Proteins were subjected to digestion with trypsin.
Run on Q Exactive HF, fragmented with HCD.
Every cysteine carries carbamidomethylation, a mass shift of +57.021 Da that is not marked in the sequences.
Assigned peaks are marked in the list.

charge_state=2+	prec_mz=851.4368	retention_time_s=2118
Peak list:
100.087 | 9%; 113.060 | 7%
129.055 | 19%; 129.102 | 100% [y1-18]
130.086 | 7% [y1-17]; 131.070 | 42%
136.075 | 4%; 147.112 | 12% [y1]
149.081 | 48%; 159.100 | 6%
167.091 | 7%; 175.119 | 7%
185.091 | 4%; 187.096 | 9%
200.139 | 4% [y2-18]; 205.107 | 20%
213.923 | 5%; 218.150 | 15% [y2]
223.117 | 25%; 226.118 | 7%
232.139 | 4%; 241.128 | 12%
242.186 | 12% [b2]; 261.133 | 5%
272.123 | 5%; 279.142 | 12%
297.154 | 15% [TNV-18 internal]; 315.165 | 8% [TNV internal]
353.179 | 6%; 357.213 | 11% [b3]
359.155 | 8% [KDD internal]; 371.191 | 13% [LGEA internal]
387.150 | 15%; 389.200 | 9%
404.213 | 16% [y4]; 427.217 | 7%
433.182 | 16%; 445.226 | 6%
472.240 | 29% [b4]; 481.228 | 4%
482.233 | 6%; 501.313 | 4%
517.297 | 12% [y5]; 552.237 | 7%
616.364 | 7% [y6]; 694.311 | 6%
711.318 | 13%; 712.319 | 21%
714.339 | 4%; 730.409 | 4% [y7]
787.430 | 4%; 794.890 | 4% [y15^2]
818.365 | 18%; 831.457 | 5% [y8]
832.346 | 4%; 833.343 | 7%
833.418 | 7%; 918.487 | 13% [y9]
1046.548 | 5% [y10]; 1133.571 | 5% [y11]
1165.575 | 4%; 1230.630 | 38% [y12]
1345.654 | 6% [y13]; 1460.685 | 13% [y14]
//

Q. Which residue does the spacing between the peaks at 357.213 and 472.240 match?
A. A gap of 115.027 fits aspartate (D), residue mass 115.027.

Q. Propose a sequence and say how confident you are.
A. LKDDPSQSTNVLGEAK
P(correct): 99%

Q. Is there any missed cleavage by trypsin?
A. No cut occurred after K2, so the count is 1.

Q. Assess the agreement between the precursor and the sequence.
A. The calculated m/z equals 851.4363; accordingly, the error equals +0.6 ppm.